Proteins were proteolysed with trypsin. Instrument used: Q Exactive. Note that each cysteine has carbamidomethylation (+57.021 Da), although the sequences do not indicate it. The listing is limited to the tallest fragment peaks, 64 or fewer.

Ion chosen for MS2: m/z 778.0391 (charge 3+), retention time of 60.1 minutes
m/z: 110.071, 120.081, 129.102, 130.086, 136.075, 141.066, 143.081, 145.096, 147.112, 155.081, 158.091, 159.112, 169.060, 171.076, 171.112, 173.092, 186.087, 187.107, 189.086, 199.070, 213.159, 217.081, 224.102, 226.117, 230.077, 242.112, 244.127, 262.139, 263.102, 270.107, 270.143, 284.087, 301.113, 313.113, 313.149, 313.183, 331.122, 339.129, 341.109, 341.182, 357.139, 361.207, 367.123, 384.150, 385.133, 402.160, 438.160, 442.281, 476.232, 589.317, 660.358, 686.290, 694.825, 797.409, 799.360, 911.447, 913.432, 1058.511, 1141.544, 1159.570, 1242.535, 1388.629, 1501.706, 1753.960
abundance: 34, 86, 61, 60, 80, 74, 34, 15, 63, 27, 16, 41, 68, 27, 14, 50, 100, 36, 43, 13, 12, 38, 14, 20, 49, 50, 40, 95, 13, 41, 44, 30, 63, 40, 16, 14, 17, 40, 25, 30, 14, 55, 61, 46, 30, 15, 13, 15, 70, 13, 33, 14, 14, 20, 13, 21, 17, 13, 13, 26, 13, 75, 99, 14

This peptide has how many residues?
22 amino acid residues.

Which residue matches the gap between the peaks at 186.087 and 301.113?
Gap of 115.026 observed, consistent with residue mass 115.027 for aspartate (D).

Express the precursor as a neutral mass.
A neutral mass of 2331.095 Da follows from (m/z − 1.00728) × 3.

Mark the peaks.
y1+: 147.112
y2+: 262.139
y3+: 361.207
y4+: 476.232
y5+: 589.317
y6+: 660.358
y7+: 797.409
y8+: 911.447
y10+: 1159.570
y12+: 1388.629
y12++: 694.825
y13+: 1501.706
b2+: 186.087
b3+: 301.113
b4+: 402.160
b11+: 1058.511
y1-H2O+: 129.102
y1-NH3+: 130.086
y2-H2O+: 244.127
y10-H2O+: 1141.544
b2-NH3+: 169.060
b3-NH3+: 284.087
b4-H2O+: 384.150
b4-NH3+: 385.133
a2+: 158.091
internal AA: 143.081
internal TA-CO: 145.096
internal TA-H2O: 155.081
internal SV-CO: 159.112
internal TS-H2O: 171.076
internal TA: 173.092
internal SV: 187.107
internal TS: 189.086
internal DT-H2O: 199.070
internal VL: 213.159
internal DT: 217.081
internal ND: 230.077
internal NDT-H2O: 313.113
internal NDT: 331.122
immonium H: 110.071
immonium F: 120.081

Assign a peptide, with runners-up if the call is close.
ANDTAATSVLNDTFNHAIDVDK (near certain, 99%)

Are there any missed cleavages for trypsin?
No missed sites.